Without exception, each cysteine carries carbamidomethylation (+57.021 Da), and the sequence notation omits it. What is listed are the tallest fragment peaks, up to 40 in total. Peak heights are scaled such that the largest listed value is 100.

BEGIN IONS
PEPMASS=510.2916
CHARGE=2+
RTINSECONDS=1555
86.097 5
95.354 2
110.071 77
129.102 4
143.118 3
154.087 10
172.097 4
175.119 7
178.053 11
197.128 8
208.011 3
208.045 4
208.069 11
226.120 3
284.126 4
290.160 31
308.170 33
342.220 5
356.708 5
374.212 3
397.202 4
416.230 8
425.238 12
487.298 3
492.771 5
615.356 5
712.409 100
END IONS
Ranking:
- GLHPQIAQR | very high, 99%
Chemical formula: C44H74N16O12 | Matched intensity: 78% | Protein: biotin carboxylase (RAM_21220, A0A9R0NY31) | Protein positions: 1081-1089 | Taxon: Amycolatopsis mediterranei | Neutral mass: 1018.569 Da | Residues the ladder does not order: G1-L2, A7-Q8
Annotation:
| m/z | ion |
|---|---|
| 712.409 | y6 |
| 110.071 | Imm-H |
| 308.170 | b3 |
| 290.160 | b3-H2O |
| 425.238 | y7++ |
| 175.119 | y1 |
| 86.097 | Imm-L/I |
| 615.356 | y5 |
| 356.708 | y6++ |
| 226.120 | int. PQ |
| 487.298 | y4 |
| 143.118 | a2 |
| 374.212 | y3 |

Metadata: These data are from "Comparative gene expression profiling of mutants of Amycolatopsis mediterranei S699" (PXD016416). The sample analysed here came from Amycolatopsis mediterranei S699. Conditions of this sample: material: cells. The digesting enzyme was trypsin. Acquisition was done on Q Exactive.